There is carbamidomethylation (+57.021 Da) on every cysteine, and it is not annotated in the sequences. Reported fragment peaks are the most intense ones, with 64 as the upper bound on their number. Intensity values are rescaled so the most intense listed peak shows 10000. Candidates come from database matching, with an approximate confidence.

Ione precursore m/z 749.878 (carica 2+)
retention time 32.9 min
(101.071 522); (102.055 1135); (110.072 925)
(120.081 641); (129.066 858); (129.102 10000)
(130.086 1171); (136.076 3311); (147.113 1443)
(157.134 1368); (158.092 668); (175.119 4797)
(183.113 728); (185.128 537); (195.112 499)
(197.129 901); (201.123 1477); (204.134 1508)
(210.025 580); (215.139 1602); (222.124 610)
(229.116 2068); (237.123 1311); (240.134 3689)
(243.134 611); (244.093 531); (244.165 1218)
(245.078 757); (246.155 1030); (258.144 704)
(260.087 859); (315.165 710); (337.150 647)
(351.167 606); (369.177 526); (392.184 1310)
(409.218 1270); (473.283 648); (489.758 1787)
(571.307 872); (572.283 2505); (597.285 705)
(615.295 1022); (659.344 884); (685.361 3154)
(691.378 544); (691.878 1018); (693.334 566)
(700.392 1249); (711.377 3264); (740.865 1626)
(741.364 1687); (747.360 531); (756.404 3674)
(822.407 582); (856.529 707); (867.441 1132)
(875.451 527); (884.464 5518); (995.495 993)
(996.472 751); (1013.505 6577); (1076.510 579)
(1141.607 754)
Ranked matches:
1) LDEKEQALYYAR | almost certain
Mods: none
Chemical formula: C67H103N17O22
Cleavages seen: 11 of 11
Species: Homo sapiens
Neutral mass: 1497.741 Da
Stretches of unproven order: none
Labelled peaks: 175.119 = y1, 246.155 = y2, 409.218 = y3, 572.283 = y4, 685.361 = y5, 756.404 = y6, 884.464 = y7, 1013.505 = y8, 1141.607 = y9, 571.307 = y9++, 693.334 = y11++, 229.116 = b2, 615.295 = b5, 158.092 = y1-NH3, 867.441 = y7-NH3, 995.495 = y8-H2O, 996.472 = y8-NH3, 597.285 = b5-H2O, 201.123 = a2, 740.865 = parent-H2O++, 741.364 = parent-NH3++, 157.134 = AL-CO internal, 185.128 = AL internal, 240.134 = EK-H2O internal, 245.078 = DE internal, 258.144 = EK internal, 101.071 = imm(Q), 102.055 = imm(E), 136.076 = imm(Y)

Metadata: The sample was sourced from Homo sapiens. The study identifies the protein content of purified human centrosomes. Two independently prepared centrosome fractions were analysed by nanoLC-MS/MS and their protein contents compared. Centrosomes purified from human material in two independent preparations; proteins analysed by nanoLC-MS/MS on a Q Exactive. Proteolysis was carried out with trypsin. Fragmented using HCD.